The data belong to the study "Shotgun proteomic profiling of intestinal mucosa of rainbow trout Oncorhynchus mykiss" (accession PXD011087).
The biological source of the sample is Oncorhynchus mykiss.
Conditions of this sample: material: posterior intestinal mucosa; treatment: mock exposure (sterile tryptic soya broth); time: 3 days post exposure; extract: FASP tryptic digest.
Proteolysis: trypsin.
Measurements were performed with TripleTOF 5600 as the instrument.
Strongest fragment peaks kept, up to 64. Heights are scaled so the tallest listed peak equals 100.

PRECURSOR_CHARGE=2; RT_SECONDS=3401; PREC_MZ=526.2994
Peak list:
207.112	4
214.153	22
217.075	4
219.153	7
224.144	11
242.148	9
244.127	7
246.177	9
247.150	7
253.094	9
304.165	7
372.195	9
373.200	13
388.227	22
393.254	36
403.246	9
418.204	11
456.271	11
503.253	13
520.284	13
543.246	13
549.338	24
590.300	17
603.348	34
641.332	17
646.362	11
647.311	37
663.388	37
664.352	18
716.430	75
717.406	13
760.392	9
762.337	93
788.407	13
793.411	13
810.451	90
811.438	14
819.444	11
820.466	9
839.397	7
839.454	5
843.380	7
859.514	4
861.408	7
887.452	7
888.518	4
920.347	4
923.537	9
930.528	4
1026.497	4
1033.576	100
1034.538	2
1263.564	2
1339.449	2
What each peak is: a2 (214.153); b2-18 (224.144); b2 (242.148); y2 (246.177); int(GVF) (304.165); b3-17 (372.195); y3 (393.254); int(FNGV) (418.204); b4 (503.253); b5-17 (543.246); y5 (549.338); b6-18 (641.332); y6-17 (646.362); y6 (663.388); b7-18 (788.407); y7-17 (793.411); y7 (810.451); y8 (923.537)
First choice: QIFNGVFVK
Assignment confidence: 99%
Lower-ranked matches: -
Mods: none
Calculated mass: 1050.5862 Da
Precursor error: -1.9 ppm
Cleavages seen: 6 of 8
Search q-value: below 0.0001
Order not fixed by the main ion series: G5-V6, V8-K9